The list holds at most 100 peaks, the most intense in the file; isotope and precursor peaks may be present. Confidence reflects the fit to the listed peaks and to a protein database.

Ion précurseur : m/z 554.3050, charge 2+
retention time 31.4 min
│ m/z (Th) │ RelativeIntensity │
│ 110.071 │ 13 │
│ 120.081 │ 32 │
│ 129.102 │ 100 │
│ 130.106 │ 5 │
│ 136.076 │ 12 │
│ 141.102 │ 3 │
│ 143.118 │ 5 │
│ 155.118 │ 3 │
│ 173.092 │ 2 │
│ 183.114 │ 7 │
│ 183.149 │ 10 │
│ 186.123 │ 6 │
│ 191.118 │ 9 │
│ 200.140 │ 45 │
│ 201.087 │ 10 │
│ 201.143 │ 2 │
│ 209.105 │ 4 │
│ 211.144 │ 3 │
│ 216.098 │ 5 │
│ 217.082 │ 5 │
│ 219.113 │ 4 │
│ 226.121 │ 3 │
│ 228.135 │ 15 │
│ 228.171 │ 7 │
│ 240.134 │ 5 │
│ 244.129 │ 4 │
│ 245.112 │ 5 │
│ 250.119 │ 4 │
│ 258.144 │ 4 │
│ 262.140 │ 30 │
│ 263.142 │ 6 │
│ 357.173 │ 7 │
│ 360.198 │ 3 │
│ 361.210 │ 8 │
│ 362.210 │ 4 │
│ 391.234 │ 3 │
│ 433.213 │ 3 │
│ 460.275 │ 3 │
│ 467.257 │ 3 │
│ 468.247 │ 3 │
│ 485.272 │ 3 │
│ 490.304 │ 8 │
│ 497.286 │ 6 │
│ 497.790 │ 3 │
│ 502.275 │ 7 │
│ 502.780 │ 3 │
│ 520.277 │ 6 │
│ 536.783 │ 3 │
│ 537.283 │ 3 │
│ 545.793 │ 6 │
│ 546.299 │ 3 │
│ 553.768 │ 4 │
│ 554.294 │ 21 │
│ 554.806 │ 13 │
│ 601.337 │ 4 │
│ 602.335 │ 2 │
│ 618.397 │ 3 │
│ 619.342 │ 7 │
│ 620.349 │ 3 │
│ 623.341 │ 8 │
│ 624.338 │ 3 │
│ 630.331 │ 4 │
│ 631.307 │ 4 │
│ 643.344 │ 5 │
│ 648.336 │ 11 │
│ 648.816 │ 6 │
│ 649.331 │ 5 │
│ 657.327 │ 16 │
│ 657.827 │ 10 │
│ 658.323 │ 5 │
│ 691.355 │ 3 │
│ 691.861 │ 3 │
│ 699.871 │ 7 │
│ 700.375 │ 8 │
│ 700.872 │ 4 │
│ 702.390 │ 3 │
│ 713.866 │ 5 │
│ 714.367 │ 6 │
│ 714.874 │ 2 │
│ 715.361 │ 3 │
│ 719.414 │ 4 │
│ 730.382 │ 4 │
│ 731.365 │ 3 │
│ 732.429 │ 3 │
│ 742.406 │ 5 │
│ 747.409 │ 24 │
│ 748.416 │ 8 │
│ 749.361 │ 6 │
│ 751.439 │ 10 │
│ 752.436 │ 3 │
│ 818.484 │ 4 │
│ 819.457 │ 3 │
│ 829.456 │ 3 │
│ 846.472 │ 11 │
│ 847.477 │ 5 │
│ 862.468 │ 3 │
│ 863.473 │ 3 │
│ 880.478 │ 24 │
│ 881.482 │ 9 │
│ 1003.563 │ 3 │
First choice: NLEKYVVKD [99%]
Modified residues: none
Chemical formula: C50H82N12O16
Monoisotopic mass: 1106.5972 Da
Bonds covered: 7 of 8
Order not fixed by the main ion series: K8-D9
Peak identities: y2 262.140 | y3 361.210 | y4 460.275 | y5 623.341 | y6 751.439 | y7 880.478 | y8^2 497.286 | b2 228.135 | b3 357.173 | b4 485.272 | b5 648.336 | b6 747.409 | b7 846.472 | y2-H2O 244.129 | y2-NH3 245.112 | y7-H2O 862.468 | b4-H2O 467.257 | b4-NH3 468.247 | b5-H2O 630.331 | b5-NH3 631.307 | b6-NH3 730.382 | a2 200.140 | a6 719.414 | prec-NH3^2 545.793 | int. YVV 362.210 | int. KYV 391.234 | int. KYVV 490.304 | int. EKYV 520.277 | imm(Y) 136.076 | a2 iso1 201.143 | y2 iso1 263.142 | y8^2 iso1 497.790 | prec-NH3^2 iso1 546.299 | b6 iso1 748.416 | y6 iso1 752.436 | b7 iso1 847.477 | y7-H2O iso1 863.473 | y7 iso1 881.482

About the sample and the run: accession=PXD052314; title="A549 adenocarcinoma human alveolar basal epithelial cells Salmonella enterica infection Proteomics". The study covers Escherichia coli and Homo sapiens. Digestion: none; peptides measured without protease treatment. Acquisition details: instrument Orbitrap Exploris 480, fragmentation HCD.